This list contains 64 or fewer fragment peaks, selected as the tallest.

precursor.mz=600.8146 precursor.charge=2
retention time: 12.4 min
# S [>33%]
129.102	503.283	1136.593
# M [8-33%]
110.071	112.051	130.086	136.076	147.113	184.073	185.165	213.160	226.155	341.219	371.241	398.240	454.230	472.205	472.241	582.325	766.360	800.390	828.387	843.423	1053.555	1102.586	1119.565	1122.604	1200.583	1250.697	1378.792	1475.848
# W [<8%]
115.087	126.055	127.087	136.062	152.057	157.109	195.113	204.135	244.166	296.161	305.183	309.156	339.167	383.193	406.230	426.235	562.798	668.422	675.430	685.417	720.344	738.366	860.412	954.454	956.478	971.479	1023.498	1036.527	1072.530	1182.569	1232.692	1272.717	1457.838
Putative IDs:
* KTQGSETAGPPK - 90%
Modified residues: none
Share of listed intensity explained: 27%
From protein: Surfeit locus protein 6 (SURF6, O75683)
Residues: 34-45
Organism: Homo sapiens
Fragment matches:
  129.102 y1-H2O
  147.113 y1
  341.219 y3
  226.155 y2-H2O
  130.086 y1-NH3
  843.423 y9
  398.240 y4
  244.166 y2
  1072.530 y11
  860.412 b9
  954.454 y10-NH3
  971.479 y10

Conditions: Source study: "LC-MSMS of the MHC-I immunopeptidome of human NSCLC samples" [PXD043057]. The sample originates from Homo sapiens. Recorded for this sample: material: lung tumor tissue; clinical group: non-small cell lung carcinoma; extract: MHC class I immunoprecipitation (W6/32), eluted peptides. Was there a digestion step? No, the peptides were measured without protease treatment. Data acquired on orbitrap.